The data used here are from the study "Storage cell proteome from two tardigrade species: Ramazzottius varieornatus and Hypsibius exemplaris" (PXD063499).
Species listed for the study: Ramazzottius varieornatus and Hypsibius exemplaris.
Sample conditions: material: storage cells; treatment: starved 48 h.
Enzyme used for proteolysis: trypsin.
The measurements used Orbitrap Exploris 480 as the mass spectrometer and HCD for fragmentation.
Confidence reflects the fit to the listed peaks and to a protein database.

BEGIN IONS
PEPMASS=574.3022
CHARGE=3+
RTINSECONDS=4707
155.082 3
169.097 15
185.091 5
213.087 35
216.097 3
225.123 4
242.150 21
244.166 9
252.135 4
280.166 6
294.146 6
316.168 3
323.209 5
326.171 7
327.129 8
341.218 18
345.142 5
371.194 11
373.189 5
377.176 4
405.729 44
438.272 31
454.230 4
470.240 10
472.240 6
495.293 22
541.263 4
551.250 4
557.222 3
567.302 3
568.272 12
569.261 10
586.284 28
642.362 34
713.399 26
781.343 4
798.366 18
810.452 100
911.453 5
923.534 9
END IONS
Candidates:
1. LQETNPDLPAFGPPPK (99%)
Theoretical neutral mass: 1719.8832 Da; Error: +0.9 ppm; Bonds covered: 12 of 15
Marked peaks: int. GP 155.08, int. PA 169.10, int. PD-CO 185.09, int. PD 213.09, int. TN 216.10, b2-NH3 225.12, b2 242.15, y2 244.17, int. GPP 252.14, int. PAF 316.17, y3-H2O 323.21, int. PDL 326.17, int. NPD 327.13, y3 341.22, int. ETN 345.14, b3 371.19, int. PAFG 373.19, y8 2+ 405.73, y4 438.27, b4-H2O 454.23, int. PAFGP 470.24, b4 472.24, y5 495.29, b5-H2O 568.27, b5-NH3 569.26, b5 586.28, y6 642.36, y7 713.40, b7-NH3 781.34, b7 798.37, y8 810.45, b8 911.45, y9 923.53